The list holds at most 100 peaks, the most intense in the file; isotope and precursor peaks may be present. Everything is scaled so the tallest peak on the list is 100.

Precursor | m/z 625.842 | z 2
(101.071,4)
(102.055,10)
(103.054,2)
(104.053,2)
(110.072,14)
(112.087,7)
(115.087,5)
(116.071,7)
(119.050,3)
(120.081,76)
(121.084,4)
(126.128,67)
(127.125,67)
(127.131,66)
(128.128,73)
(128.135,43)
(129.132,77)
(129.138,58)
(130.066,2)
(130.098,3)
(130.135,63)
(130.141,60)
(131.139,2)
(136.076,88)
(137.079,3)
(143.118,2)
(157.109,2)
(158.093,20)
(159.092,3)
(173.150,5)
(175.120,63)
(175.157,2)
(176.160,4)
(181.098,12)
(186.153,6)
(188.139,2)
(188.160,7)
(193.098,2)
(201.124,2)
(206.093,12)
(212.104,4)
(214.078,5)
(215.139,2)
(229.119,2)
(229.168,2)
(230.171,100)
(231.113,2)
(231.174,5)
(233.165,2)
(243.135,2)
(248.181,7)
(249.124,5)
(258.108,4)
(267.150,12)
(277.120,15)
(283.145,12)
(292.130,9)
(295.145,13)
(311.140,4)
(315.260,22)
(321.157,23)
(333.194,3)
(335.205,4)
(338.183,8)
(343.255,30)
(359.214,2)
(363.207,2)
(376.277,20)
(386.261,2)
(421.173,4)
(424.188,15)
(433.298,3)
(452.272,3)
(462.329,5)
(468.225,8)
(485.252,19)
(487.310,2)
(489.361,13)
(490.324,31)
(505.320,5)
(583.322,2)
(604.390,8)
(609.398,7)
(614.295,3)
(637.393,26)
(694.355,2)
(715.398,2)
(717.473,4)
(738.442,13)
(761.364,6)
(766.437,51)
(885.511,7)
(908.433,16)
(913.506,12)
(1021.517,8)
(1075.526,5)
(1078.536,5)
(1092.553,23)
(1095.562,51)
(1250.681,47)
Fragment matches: 230.171 whole tag; 136.076 immonium Y; 129.132 reporter ion; 120.081 immonium F; 128.128 reporter ion; 126.128 reporter ion; 127.125 reporter ion; 127.131 reporter ion; 130.135 reporter ion; 175.120 y1; 130.141 reporter ion; 129.138 reporter ion; 766.437 b4; 1250.681 parent; 128.135 reporter ion; 490.324 b2; 343.255 b1; 637.393 b3; 321.157 y2-NH3; 315.260 a1; 158.093 y1-NH3; 485.252 y3; 908.433 y6; 277.120 int. FE; 424.188 int. FFE; 295.145 int. FF; 738.442 a4; 283.145 int. FY-CO; 913.506 b5; 267.150 int. FF-CO; 102.055 immonium E; 468.225 y3-NH3; 338.183 y2; 609.398 a3; 885.511 a5; 112.087 immonium R-NH3; 761.364 y5; 231.174 whole tag iso1; 462.329 a2; 249.124 int. FE-CO; 121.084 immonium F iso1; 311.140 int. FY; 137.079 immonium Y iso1; 614.295 y4; 157.109 y1-H2O; 131.139 reporter ion
Candidate: [TMT6plex]-LFFEFYR [near certain, 99%]
Mods: a TMT 6/10/11-plex tag on the N-terminus; Chemical formula: C61[13C]4H88N11[15N]O13; Theoretical neutral mass: 1249.6698 Da; Matched intensity: 81%; Protein match: DNA (cytosine-5)-methyltransferase 3A (DNMT3A, Q9Y6K1); Organism: Homo sapiens; Precursor neutral mass: 1249.669 Da; Residues whose order the peaks leave open: none

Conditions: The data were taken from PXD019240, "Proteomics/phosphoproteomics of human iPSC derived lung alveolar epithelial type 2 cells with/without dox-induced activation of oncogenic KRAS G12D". The sample is from Homo sapiens. Sample details: strain: iPSC line with NKX2-1 GFP and SFTPC tdTomato reporters; material: iPSC-derived alveolar epithelial type 2 cells; genotype: doxycycline-inducible KRAS G12D in AAVS1; extract: whole proteome; tmt mix: doxycycline vs vehicle. The digesting enzyme was trypsin. The instrument in this experiment was Q Exactive HF-X. Peaks come from MaxQuant's processed lists, in which most multiply charged fragments are given as 1+.